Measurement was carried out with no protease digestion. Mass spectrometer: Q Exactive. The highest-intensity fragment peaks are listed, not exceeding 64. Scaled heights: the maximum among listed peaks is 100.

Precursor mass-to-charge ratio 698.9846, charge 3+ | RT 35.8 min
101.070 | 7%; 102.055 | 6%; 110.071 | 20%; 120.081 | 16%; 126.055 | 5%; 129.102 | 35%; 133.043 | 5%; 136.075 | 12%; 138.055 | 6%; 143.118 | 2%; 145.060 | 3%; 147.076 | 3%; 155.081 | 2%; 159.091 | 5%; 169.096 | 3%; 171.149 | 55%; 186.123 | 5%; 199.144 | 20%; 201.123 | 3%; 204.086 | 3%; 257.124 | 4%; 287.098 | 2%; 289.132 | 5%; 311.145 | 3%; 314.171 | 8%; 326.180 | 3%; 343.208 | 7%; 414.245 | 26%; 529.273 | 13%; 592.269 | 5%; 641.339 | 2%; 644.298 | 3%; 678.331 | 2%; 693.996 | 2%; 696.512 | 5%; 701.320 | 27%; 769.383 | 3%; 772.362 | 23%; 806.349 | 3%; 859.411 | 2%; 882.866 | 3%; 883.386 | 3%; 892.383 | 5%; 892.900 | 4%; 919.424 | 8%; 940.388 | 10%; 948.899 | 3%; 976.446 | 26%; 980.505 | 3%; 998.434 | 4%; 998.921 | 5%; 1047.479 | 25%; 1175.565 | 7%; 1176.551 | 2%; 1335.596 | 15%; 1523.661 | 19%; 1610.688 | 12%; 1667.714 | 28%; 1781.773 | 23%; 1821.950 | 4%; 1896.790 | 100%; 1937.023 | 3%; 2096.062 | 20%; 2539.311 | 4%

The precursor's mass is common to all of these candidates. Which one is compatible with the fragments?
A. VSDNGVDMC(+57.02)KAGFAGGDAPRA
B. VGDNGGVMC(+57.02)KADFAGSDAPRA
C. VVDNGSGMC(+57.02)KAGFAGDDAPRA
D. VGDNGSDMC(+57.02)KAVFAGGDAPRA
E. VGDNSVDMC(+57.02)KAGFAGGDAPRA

C
Series b and y, matched ions: 5 for A, 4 for B, 20 for C, 4 for D and 5 for E.

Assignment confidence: 99%
Peak labels: 343.21 y3+ | 414.25 y4+ | 529.27 y5+ | 644.30 y6+ | 701.32 y7+ | 772.36 y8+ | 919.42 y9+ | 976.45 y10+ | 1047.48 y11+ | 1175.57 y12+ | 1335.60 y13+ | 1523.66 y15+ | 1610.69 y16+ | 1667.71 y17+ | 1781.77 y18+ | 1896.79 y19+ | 948.90 y19++ | 998.43 y20++ | 199.14 b2+ | 314.17 b3+ | 326.18 y3-NH3+ | 882.87 y18-NH3++ | 940.39 y19-NH3++ | 171.15 a2+ | 145.06 int. GS | 169.10 int. AP | 287.10 int. DNG | 289.13 int. C(+57.02)K | 120.08 imm(F) | 133.04 imm(C(cam))